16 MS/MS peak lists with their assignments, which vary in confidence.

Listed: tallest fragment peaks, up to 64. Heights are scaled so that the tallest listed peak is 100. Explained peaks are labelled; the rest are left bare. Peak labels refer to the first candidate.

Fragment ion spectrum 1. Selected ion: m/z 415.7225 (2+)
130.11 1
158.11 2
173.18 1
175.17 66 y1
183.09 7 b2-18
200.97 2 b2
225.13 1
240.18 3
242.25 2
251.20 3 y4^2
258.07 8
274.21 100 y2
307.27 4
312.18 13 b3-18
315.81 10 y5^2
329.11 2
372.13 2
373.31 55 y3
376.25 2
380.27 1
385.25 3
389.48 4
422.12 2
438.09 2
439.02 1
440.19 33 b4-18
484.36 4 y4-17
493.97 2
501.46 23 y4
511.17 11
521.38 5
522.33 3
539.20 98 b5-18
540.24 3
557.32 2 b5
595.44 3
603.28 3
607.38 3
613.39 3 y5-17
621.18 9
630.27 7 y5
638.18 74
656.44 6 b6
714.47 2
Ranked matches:
1) EAEQVVR | 98%
Modified residues: none; Calculated monoisotopic mass: 829.4294 Da; Bonds covered: 5 of 6; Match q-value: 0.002; Organism: Bacillus subtilis

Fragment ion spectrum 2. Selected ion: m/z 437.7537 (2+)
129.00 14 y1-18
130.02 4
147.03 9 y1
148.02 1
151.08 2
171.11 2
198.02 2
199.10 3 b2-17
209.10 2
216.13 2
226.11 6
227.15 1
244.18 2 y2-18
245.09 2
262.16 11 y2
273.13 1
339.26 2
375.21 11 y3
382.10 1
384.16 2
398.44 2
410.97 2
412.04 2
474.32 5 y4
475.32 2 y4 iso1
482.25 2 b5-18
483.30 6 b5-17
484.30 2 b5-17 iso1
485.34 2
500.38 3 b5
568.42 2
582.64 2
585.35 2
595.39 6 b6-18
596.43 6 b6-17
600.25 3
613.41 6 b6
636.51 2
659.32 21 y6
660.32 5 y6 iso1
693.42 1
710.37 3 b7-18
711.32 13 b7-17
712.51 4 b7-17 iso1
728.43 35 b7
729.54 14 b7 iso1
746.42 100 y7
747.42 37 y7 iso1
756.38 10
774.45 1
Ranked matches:
1) KSGQVLDK | 99%
Modified residues: none; Calculated monoisotopic mass: 873.4920 Da; Bonds covered: 6 of 7; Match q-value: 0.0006; Organism: Bacillus subtilis

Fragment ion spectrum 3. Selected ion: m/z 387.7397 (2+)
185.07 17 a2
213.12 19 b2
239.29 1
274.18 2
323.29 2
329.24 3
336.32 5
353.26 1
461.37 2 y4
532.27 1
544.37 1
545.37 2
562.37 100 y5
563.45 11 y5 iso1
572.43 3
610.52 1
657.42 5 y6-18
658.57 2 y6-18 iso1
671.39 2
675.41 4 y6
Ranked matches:
1) VITNSLK | 95%
Modified residues: none; Calculated monoisotopic mass: 773.4647 Da; Bonds covered: 3 of 6; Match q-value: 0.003; Organism: Bacillus subtilis

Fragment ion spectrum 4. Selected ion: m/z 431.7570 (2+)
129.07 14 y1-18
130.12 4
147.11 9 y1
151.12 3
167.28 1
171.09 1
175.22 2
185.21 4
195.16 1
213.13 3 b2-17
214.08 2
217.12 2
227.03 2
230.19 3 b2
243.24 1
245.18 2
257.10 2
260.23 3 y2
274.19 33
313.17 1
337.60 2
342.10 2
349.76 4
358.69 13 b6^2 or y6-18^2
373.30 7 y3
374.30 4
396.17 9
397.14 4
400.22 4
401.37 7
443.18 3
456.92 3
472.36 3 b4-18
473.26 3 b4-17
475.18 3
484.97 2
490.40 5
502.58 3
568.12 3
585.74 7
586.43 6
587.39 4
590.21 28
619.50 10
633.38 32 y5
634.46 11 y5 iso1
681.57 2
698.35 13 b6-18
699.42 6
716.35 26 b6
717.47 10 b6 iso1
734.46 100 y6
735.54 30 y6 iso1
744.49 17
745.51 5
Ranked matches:
1) KTMELIK | 99%
Modified residues: none; Calculated monoisotopic mass: 861.4994 Da; Bonds covered: 5 of 6; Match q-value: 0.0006; Organism: Bacillus subtilis

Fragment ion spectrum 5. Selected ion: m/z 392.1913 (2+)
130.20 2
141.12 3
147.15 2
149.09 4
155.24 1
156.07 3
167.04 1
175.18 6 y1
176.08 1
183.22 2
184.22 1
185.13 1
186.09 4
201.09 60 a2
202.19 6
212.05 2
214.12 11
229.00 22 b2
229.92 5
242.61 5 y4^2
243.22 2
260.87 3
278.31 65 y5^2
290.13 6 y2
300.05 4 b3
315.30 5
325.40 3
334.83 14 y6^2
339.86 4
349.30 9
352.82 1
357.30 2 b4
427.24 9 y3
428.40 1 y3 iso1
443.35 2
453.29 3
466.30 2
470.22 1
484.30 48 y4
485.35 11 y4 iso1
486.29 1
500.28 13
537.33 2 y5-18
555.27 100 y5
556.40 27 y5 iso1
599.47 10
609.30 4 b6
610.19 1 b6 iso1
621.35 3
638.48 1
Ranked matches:
1) DIAGHDR | 99%
Modified residues: none; Calculated monoisotopic mass: 782.3671 Da; Bonds covered: 6 of 6; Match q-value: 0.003; Organism: Bacillus subtilis

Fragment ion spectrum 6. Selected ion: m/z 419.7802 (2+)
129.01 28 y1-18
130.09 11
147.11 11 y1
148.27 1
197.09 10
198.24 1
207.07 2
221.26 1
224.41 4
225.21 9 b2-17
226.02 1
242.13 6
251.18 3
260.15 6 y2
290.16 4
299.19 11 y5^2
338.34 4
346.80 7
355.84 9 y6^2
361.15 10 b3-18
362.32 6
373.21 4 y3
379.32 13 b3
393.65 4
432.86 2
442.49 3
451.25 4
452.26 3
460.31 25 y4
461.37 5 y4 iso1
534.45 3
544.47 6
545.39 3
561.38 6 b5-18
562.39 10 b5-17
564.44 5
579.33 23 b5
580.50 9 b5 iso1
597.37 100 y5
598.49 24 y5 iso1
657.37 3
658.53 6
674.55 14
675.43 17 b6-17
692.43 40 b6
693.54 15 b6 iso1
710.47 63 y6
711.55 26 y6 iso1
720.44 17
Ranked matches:
1) KIHSLLK | 99%
Modified residues: none; Calculated monoisotopic mass: 837.5436 Da; Bonds covered: 6 of 6; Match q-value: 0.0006; Organism: Bacillus subtilis

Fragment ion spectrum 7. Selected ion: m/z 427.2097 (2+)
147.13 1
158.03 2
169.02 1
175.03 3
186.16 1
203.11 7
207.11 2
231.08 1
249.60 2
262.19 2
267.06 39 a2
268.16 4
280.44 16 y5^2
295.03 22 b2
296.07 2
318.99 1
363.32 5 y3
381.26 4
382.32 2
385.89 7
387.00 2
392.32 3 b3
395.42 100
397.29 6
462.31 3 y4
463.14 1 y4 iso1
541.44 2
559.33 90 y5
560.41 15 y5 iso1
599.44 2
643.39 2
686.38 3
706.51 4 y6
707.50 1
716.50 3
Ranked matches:
1) M[+15.9949]FPVTDK | 99%
Modified residues: oxidation on M1; Calculated monoisotopic mass: 852.4051 Da; Bonds covered: 4 of 6; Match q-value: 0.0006; Organism: Bacillus subtilis

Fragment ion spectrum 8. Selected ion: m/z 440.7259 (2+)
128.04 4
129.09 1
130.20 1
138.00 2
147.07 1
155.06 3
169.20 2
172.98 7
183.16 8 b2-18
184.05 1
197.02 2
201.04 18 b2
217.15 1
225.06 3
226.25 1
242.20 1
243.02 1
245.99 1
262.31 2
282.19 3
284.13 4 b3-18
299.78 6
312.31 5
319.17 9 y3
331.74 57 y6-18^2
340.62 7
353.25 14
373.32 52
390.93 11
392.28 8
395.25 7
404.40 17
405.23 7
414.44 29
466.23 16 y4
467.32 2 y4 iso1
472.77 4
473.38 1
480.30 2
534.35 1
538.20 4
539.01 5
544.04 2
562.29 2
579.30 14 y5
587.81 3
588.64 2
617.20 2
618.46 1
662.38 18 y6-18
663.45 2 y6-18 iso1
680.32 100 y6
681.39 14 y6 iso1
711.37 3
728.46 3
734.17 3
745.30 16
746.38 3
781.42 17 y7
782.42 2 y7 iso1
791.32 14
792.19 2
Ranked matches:
1) VTTLM[+15.9949]GDK | 98%
Modified residues: oxidation on M5; Calculated monoisotopic mass: 879.4372 Da; Bonds covered: 5 of 7; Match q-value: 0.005; Organism: Bacillus subtilis

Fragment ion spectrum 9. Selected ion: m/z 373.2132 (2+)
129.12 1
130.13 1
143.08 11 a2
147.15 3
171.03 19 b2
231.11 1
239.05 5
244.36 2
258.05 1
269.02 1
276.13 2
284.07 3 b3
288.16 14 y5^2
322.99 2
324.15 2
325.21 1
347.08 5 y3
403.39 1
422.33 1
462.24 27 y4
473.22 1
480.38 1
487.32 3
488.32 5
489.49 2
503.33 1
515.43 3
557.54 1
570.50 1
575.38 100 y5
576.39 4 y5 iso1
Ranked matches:
1) AVIDATR | 80%

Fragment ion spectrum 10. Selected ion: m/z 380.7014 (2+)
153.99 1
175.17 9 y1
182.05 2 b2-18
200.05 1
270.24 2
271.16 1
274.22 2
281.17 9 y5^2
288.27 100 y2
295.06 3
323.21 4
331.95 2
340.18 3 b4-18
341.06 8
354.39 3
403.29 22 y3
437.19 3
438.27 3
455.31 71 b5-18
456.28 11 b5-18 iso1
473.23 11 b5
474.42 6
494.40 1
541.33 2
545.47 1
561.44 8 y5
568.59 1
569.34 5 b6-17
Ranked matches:
1) QASADIR | 95%
Modified residues: none; Calculated monoisotopic mass: 759.3875 Da; Bonds covered: 4 of 6; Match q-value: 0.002; Organism: Bacillus subtilis

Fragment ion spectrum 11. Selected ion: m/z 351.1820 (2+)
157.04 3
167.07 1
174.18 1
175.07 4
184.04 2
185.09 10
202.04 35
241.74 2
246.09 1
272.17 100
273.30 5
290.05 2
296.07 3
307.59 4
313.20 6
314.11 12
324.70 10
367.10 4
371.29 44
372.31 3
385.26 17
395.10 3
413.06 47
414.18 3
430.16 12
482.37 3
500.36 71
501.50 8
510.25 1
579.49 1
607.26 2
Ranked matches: no confident match

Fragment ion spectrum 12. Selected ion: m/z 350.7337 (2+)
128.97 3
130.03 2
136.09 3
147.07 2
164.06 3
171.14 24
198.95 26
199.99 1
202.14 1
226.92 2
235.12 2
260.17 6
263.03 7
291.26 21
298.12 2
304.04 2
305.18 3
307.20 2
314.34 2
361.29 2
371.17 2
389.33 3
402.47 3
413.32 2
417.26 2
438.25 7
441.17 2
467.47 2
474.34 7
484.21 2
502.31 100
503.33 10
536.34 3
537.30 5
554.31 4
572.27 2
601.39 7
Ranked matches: unidentified

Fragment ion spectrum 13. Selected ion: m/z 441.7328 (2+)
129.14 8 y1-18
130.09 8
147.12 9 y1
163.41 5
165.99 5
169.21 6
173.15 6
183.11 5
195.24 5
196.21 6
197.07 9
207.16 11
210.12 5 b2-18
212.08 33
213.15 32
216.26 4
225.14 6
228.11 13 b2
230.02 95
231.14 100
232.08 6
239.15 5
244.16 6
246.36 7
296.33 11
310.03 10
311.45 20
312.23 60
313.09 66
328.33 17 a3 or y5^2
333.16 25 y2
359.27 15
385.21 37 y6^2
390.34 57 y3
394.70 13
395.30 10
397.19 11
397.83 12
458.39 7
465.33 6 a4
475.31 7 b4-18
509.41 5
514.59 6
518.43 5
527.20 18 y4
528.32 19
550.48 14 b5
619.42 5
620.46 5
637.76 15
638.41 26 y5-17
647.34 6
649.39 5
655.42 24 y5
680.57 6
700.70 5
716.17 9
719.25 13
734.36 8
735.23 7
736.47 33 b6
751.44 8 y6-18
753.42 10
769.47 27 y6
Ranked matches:
1) LNQHGWK | 95%
Modified residues: none; Calculated monoisotopic mass: 881.4508 Da; Bonds covered: 6 of 6; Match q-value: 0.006

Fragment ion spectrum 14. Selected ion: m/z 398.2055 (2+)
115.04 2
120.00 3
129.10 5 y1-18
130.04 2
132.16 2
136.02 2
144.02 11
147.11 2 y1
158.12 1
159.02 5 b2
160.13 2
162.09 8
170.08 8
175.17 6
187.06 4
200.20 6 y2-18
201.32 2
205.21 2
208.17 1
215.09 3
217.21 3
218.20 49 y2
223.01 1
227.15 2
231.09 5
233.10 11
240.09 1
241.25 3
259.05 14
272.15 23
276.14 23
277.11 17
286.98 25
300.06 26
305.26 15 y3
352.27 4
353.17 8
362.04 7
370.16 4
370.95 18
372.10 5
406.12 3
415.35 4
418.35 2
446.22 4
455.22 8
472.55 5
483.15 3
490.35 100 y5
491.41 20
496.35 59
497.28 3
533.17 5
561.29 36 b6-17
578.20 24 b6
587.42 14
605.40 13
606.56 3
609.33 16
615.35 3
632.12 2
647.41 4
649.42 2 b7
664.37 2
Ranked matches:
1) GTM[+15.9949]KGSAK | 90%
Modified residues: oxidation on M3; Calculated monoisotopic mass: 794.3956 Da; Bonds covered: 5 of 7; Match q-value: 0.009; Organism: Bacillus subtilis

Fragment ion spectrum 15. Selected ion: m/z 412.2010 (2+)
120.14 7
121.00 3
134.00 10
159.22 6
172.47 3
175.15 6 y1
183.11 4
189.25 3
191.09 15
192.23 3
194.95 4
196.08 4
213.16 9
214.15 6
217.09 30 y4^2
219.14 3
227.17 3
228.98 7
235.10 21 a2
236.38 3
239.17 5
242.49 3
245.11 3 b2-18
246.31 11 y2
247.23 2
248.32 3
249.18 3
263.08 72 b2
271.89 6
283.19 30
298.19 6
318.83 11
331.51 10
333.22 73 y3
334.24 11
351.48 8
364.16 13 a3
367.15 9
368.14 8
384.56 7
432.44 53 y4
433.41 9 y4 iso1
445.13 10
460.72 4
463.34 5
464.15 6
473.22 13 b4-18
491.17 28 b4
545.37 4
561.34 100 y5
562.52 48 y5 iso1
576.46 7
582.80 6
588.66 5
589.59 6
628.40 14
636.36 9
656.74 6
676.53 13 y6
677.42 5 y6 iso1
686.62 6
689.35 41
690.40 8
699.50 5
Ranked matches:
1) FDEVSAR | 90%
Modified residues: none; Calculated monoisotopic mass: 822.3872 Da; Bonds covered: 6 of 6; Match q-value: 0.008; Organism: Bacillus subtilis

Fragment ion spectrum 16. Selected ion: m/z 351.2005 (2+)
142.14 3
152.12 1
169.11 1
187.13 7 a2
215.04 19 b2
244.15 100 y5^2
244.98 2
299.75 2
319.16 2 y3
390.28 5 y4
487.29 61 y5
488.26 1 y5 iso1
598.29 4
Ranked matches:
1) LTPAGSR | 85%
Modified residues: none; Calculated monoisotopic mass: 700.3868 Da; Bonds covered: 3 of 6; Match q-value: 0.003; Organism: Bacillus subtilis

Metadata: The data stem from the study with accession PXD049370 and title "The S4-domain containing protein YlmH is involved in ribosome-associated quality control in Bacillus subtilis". The biological material was derived from Bacillus subtilis subsp. subtilis str. 168. Recorded for this sample: strain: 168; material: cells; medium: LB; extract: anti-FLAG affinity pull-down, in-gel tryptic digest. Protein cleavage by trypsin. What were the spectra measured on? Q Exactive Plus. Fragment tolerance: 0.5 m/z.